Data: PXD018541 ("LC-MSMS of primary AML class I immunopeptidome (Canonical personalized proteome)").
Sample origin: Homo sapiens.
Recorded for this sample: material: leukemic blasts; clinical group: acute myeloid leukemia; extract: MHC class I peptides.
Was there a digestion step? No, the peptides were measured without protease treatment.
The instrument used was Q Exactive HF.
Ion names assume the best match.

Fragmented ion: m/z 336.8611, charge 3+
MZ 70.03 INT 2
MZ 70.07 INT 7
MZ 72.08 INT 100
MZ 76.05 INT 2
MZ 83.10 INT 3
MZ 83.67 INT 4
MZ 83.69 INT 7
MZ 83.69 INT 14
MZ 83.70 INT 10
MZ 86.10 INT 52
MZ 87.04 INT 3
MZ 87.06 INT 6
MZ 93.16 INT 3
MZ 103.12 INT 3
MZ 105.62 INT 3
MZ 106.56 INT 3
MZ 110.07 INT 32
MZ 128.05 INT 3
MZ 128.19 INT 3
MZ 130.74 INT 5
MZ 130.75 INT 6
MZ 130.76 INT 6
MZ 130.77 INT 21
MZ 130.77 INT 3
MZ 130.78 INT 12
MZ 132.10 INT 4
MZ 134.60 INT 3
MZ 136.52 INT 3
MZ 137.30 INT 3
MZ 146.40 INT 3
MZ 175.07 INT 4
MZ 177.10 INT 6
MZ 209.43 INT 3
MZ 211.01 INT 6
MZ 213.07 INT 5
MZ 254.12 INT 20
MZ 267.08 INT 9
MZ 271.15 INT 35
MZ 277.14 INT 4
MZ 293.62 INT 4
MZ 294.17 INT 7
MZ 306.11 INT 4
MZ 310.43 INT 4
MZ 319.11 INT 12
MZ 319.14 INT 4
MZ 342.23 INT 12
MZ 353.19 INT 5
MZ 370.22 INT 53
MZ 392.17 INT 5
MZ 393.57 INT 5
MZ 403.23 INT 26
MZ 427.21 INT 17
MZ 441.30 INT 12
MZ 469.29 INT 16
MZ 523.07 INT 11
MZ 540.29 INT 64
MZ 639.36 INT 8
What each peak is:
72.08: immonium V
86.10: immonium L/I
87.06: a1
110.07: immonium H
132.10: y1
177.10: b3-NH3++
254.12: b2-NH3
271.15: b2
294.17: internal-HR
342.23: a3
353.19: b3-NH3
370.22: b3
403.23: y3
441.30: a4
469.29: b4
540.29: y4
639.36: y5
Best hit: NRVVHRDL (0.99)
Mass error: -1.0 ppm; Intensity explained: 66%; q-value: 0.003; Protein's organism: Homo sapiens